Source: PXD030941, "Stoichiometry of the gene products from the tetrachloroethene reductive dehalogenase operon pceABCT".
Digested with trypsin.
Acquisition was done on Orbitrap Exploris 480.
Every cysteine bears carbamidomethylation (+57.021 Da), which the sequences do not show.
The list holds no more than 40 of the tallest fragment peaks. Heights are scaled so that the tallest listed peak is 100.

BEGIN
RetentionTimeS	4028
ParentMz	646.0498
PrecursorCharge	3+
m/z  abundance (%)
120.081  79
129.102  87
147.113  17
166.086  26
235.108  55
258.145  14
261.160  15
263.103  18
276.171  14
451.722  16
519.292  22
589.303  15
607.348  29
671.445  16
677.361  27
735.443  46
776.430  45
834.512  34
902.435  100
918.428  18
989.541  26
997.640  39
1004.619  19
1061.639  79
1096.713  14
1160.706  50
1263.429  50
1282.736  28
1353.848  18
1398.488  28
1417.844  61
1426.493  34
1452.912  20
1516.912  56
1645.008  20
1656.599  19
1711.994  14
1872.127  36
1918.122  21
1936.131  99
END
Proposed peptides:
#1 GSFKVSAVVGGLVKTIM(+15.99)VK, secure, 99%
PTMs: oxidation on M17; Formula: C88H154N22O24S; Calculated mass: 1935.1227 Da; Mass error: +2.5 ppm; Residues whose order the peaks leave open: G1-F3, S6-A7, T15-V18
Matched peaks: 147.11: y1+, 607.35: y5+, 735.44: y6+, 834.51: y7+, 1004.62: y9+, 1061.64: y10+, 1160.71: y11+, 1417.84: y14+, 1516.91: y15+, 1645.01: y16+, 519.29: b5+, 677.36: b7+, 776.43: b8+, 989.54: b11+, 129.10: y1-H2O+, 671.45: y6-CH4SO+, 997.64: y10-CH4SO+, 1096.71: y11-CH4SO+, 1353.85: y14-CH4SO+, 1452.91: y15-CH4SO+, 589.30: b6-NH3+, 1936.13: prec+, 235.11: int SF, 258.15: int VSA, 276.17: int FK, 120.08: immonium F